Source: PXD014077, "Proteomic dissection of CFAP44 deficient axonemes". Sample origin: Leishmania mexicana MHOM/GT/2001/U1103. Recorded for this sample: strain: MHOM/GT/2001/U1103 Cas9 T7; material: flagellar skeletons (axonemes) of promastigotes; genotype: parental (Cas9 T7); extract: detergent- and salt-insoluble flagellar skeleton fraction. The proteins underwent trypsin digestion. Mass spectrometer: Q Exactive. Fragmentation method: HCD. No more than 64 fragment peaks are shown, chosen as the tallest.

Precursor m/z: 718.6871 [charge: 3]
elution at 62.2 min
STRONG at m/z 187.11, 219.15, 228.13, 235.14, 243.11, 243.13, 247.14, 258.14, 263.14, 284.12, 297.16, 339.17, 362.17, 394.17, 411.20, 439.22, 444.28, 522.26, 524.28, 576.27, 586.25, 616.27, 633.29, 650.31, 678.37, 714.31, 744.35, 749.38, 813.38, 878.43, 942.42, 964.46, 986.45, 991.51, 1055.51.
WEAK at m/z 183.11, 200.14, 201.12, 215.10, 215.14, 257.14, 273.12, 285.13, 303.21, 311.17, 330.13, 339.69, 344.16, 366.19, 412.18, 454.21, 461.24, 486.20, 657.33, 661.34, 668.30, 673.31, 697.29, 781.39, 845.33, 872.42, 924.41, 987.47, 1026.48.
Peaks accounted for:
439.22  y3+ +YEK
586.25  y4+ +M[+15.9949]
714.31  y5+ +Q
813.38  y6+ +V
942.42  y7+ +E
1055.51  y8+ +I
247.14  b2+ +FV
362.17  b3+ +D
461.24  b4+ +V
576.27  b5+ +D
673.31  b6+ +P
744.35  b7+ +A
872.42  b8+ +Q
986.45  b9+ +N
258.14  y2-H2O+
522.26  y4-CH4SO+
650.31  y5-CH4SO+
697.29  y5-NH3+
749.38  y6-CH4SO+
878.43  y7-CH4SO+
924.41  y7-H2O+
991.51  y8-CH4SO+
781.39  y13-NH3++
344.16  b3-H2O+
219.15  a2+
284.12  int DPA
297.16  int PAQ
330.13  int DVD
411.20  int PAQN
412.18  int DPAQ
524.28  int PAQNI
Putative peptide: FVDVDPAQNIIEVQM[+15.9949]YEK
ID confidence: 99%
Next best: -
Modified residues: oxidation on M15
Molecular formula: C96H148N22O32S
Theoretical neutral mass: 2153.0351 Da
Cleavages seen: 14 of 17
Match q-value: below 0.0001
Order not shown by the fragments: F1-V2, Y16-K18